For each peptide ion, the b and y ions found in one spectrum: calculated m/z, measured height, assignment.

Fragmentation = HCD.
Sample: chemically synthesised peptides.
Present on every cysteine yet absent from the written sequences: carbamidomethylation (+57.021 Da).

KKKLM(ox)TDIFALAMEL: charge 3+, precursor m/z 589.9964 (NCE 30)
	129.102[9] "b2^2"
	132.102[33] "y1"
	261.145[9] "y2"
	392.185[5] "y3"
	487.789[2] "b8^2"
	561.323[6] "b9^2"
	596.842[47] "b10^2"
	653.384[54] "b11^2"
	688.902[100] "b12^2"
	754.422[25] "b13^2"
	818.944[12] "b14^2"
	974.570[2] "b8"
	1121.639[1] "b9"
	1192.676[3] "b10"

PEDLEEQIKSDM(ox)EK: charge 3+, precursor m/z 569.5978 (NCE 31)
	147.113[62] "y1"
	227.103[67] "b2"
	276.155[6] "y2"
	342.130[38] "b3"
	377.176[10] "y6^2"
	423.191[15] "y3"
	433.718[6] "y7^2"
	455.214[16] "b4"
	497.747[6] "y8^2"
	562.269[25] "y9^2"
	584.256[22] "b5"
	625.250[48] "y5"
	626.790[21] "y10^2"
	642.801[12] "b11^2"
	683.332[35] "y11^2"
	713.299[17] "b6"
	740.845[100] "y12^2"
	753.345[42] "y6"
	805.367[95] "y13^2"
	841.357[17] "b7"
	866.429[23] "y7"
	994.487[8] "y8"
	1123.530[9] "y9"

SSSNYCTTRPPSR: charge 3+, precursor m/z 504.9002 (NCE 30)
	175.071[13] "b2"
	175.119[4] "y1"
	228.632[1] "y4^2"
	262.151[1] "y2"
	306.682[1] "y5^2"
	357.206[2] "y6^2"
	359.204[1] "y3"
	376.146[1] "b4"
	407.730[11] "y7^2"
	456.257[10] "y4"
	487.745[27] "y8^2"
	539.210[1] "b5"
	569.277[37] "y9^2"
	626.299[38] "y10^2"
	669.815[100] "y11^2"
	713.331[14] "y12^2"

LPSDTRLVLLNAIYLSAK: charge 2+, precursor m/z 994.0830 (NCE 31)
	147.113[27] "y1"
	211.144[9] "b2"
	218.150[35] "y2"
	298.176[2] "b3"
	305.182[69] "y3"
	413.203[3] "b4"
	418.266[40] "y4"
	498.298[5] "b9^2"
	554.840[7] "b10^2"
	581.329[50] "y5"
	611.861[27] "b11^2"
	647.380[100] "b12^2"
	670.352[9] "b6"
	694.413[7] "y6"
	703.922[29] "b13^2"
	765.451[7] "y7"
	785.454[17] "b14^2"
	787.985[68] "y14^2"
	879.493[8] "y8"
	882.504[20] "b8"
	937.541[10] "y17^2"
	992.578[8] "y9"
	1105.662[5] "y10"
	1108.672[13] "b10"
	1222.715[10] "b11"
	1293.753[22] "b12"
	1406.837[31] "b13"
	1569.900[16] "b14"
	1682.984[7] "b15"

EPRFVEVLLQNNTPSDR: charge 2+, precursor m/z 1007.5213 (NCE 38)
	175.119[29] "y1"
	383.204[1] "b3"
	474.231[10] "y4"
	575.278[3] "y5"
	629.341[6] "b5"
	689.321[2] "y6"
	758.383[3] "b6"
	803.364[3] "y7"
	894.474[2] "y15^2"
	931.423[5] "y8"
	943.000[100] "y16^2"
	970.536[4] "b8"
	1044.507[6] "y9"
	1083.620[2] "b9"
	1157.591[9] "y10"
	1211.678[1] "b10"
	1256.659[7] "y11"
	1385.702[6] "y12"
	1484.770[3] "y13"
	1631.839[3] "y14"

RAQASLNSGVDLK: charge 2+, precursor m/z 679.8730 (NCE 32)
	147.113[33] "y1"
	228.146[1] "b2"
	260.197[63] "y2"
	314.182[1] "b6^2"
	356.204[2] "b3"
	371.204[2] "b7^2"
	375.224[18] "y3"
	414.720[3] "b8^2"
	427.241[4] "b4"
	443.230[2] "b9^2"
	474.292[2] "y4"
	492.765[2] "b10^2"
	514.273[5] "b5"
	531.314[5] "y5"
	550.278[3] "b11^2"
	606.820[1] "b12^2"
	618.346[4] "y6"
	627.357[11] "b6"
	732.389[2] "y7"
	741.400[15] "b7"
	828.432[8] "b8"
	845.473[1] "y8"
	885.454[18] "b9"
	932.505[1] "y9"
	984.522[15] "b10"
	1003.542[1] "y10"
	1099.549[100] "b11"
	1202.638[1] "y12"
	1212.633[14] "b12"

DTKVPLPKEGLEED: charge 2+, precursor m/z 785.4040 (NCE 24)
	134.045[1] "y1"
	217.082[1] "b2"
	263.087[1] "y2"
	345.177[27] "b3"
	392.130[2] "y3"
	444.245[100] "b4"
	505.214[1] "y4"
	541.298[2] "b5"
	562.235[1] "y5"
	563.785[2] "y10^2"
	613.319[2] "y11^2"
	654.382[12] "b6"
	677.367[7] "y12^2"
	691.278[1] "y6"
	718.885[8] "b13^2"
	727.891[18] "y13^2"
	751.435[1] "b7"
	819.373[1] "y7"
	879.530[1] "b8"
	916.426[17] "y8"
	1008.572[1] "b9"
	1029.510[2] "y9"
	1126.563[90] "y10"
	1178.678[1] "b11"
	1225.631[7] "y11"
	1307.721[1] "b12"

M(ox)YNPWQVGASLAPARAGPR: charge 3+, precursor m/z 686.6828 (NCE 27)
	175.119[1] "y1"
	272.172[1] "y2"
	311.106[23] "b2"
	362.714[1] "y7^2"
	398.233[1] "y8^2"
	425.149[15] "b3"
	498.291[1] "y10^2"
	522.202[1] "b4"
	533.809[1] "y11^2"
	562.320[17] "y12^2"
	611.854[12] "y13^2"
	675.884[12] "y14^2"
	768.923[7] "y15^2"
	817.450[100] "y16^2"
	836.340[1] "b6"
	874.471[36] "y17^2"
	935.408[1] "b7"
	956.003[4] "y18^2"
	1123.633[1] "y12"

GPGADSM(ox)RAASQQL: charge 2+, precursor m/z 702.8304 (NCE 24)
	132.102[1] "y1"
	155.081[5] "b2"
	212.103[5] "b3"
	260.160[37] "y2"
	283.140[13] "b4"
	388.219[8] "y3"
	398.167[16] "b5"
	465.709[1] "b10^2"
	475.251[18] "y4"
	485.199[1] "b6"
	509.225[2] "b11^2"
	546.288[5] "y5"
	573.254[16] "b12^2"
	597.283[2] "y11^2"
	617.325[3] "y6"
	625.793[2] "y12^2"
	632.234[1] "b7"
	637.283[100] "b13^2"
	674.320[8] "y13^2"
	773.426[4] "y7"
	788.336[5] "b8"
	859.373[8] "b9"
	920.462[3] "y8"
	930.410[28] "b10"
	1007.494[12] "y9"
	1017.442[12] "b11"
	1122.521[11] "y10"
	1145.500[26] "b12"
	1193.558[2] "y11"
	1250.579[5] "y12"

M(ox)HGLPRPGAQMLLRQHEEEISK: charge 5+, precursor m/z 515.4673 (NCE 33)
	147.113[100] "y1"
	234.145[86] "y2"
	285.102[39] "b2"
	342.123[14] "b3"
	347.229[26] "y3"
	354.684[11] "b6^2"
	431.721[9] "b8^2"
	455.207[20] "b4"
	467.240[36] "b9^2"
	476.271[33] "y4"
	531.269[44] "b10^2"
	568.305[23] "b15^3"
	578.291[18] "y9^2"
	596.789[13] "b11^2"
	605.314[53] "y5"
	613.991[82] "b16^3"
	622.656[17] "y16^3"
	634.833[55] "y10^2"
	691.375[34] "y11^2"
	700.019[17] "b18^3"
	707.041[75] "y18^3"
	734.357[23] "y6"
	743.034[32] "b19^3"
	756.896[16] "y12^2"

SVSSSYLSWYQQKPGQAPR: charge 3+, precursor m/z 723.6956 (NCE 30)
	175.119[5] "y1"
	187.108[12] "b2"
	272.172[3] "y2"
	343.209[2] "y3"
	505.281[1] "y9^2"
	528.289[2] "y5"
	586.812[7] "y10^2"
	625.342[25] "y6"
	679.852[3] "y11^2"
	723.368[100] "y12^2"
	724.351[53] "b7"
	753.437[6] "y7"
	779.910[8] "y13^2"
	861.442[7] "y14^2"
	881.495[5] "y8"
	904.958[6] "y15^2"
	948.474[4] "y16^2"
	949.458[2] "b17^2"
	991.990[19] "y17^2"
	1009.554[5] "y9"
	1172.617[5] "y10"